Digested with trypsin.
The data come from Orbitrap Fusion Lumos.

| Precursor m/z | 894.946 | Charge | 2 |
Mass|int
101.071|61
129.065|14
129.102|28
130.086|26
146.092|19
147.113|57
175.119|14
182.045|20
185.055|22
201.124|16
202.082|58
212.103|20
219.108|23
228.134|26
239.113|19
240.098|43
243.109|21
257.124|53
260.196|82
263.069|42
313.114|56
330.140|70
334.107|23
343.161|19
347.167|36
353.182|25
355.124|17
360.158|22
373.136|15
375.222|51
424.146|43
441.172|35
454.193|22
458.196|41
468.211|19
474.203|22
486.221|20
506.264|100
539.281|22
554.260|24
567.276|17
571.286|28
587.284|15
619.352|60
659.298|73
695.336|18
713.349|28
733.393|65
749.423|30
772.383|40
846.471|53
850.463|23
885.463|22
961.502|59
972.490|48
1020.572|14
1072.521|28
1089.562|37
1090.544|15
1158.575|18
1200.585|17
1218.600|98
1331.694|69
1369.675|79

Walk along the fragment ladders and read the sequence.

Taking the precursor at m/z 894.946 with its charge of 2+, we get a neutral mass of 1787.877 Da.

y ladder, starting at 19.018 for water plus a proton, read from the C-terminus:
y1 147.113: +128.095 = K
y2 260.196: +113.083 = L/I
y3 375.222: +115.026 = D
y4 506.264: +131.042 = M
y5 619.352: +113.088 = L/I
y6 733.393: +114.041 = N
y7 846.471: +113.078 = L/I
y8 961.502: +115.031 = D
y9 1089.562: +128.060 = Q
y10 1218.600: +129.038 = E
y11 1331.694: +113.094 = L/I
The last y ion falls 457.19 short of MH+, which corresponds to a gap of unknown composition

Series: b; read from: N-terminus; start: a proton (1.007):
b2 202.082: +201.075 = a mass that would fit N + S
b3 330.140: +128.058 = Q
b4 458.196: +128.056 = Q
b5 571.286: +113.090 = L/I

So far the sequence reads <gap 201.075>QQLEQDLNLMDLK, with masses in place of the unread parts. Each L may be isoleucine.

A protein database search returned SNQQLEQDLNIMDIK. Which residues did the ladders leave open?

201.075 Da is SN, whose residues add up to 201.075.
The peptide's calculated mass is 1787.872 Da.

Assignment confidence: 85%
Alternatives: SNQQLEQDLNLMDIK (10%)
Annotation (top candidate):
101.07  immonium Q
129.10  y1-18
130.09  y1-17
147.11  y1
185.06  b2-17
202.08  b2
228.13  int LN
243.11  int NQ
257.12  int QQ
260.20  y2
313.11  b3-17
330.14  b3
343.16  int DLN
355.12  int EQD-18
360.16  int IMD
373.14  int EQD
375.22  y3
441.17  b4-17
458.20  b4
474.20  int NIMD
486.22  int LEQD
506.26  y4
554.26  b5-17
571.29  b5
619.35  y5
733.39  y6
846.47  y7
961.50  y8
1072.52  y9-17
1089.56  y9
1200.59  y10-18
1218.60  y10
1331.69  y11